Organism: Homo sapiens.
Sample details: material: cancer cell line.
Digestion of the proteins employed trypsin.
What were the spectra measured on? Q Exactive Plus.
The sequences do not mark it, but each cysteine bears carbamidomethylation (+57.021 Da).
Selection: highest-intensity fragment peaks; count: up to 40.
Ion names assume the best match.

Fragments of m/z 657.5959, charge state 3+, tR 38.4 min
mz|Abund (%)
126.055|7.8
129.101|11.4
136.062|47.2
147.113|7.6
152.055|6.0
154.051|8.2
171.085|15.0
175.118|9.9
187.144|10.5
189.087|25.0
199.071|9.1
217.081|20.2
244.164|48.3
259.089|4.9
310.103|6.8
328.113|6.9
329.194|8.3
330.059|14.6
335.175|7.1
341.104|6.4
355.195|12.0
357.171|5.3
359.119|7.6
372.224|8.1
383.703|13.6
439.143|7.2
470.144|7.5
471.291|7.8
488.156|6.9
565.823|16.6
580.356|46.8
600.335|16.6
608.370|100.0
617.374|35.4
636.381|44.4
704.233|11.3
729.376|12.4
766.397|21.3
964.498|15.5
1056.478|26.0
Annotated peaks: [(129.101, "y1-H2O"), (147.113, "y1"), (189.087, "a2"), (199.071, "b2-H2O"), (217.081, "b2"), (244.164, "y2"), (328.113, "b3-H2O"), (355.195, "y3-NH3"), (359.119, "int EDN"), (372.224, "y3"), (471.291, "y4"), (600.335, "y5"), (704.233, "b6"), (729.376, "y6"), (1056.478, "y9-H3PO4")]
Match: SEEDNEIES[Phospho]EEEVQPK
Assignment confidence: almost certain
Formula: C76H120N19O40P | Calculated monoisotopic mass: 1969.7678 Da | Error: -1.0 ppm | Share of listed intensity explained: 33% | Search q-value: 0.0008 | Protein's organism: Homo sapiens | Order not fixed by the main ion series: S1-E2, E3-E6, I7-E10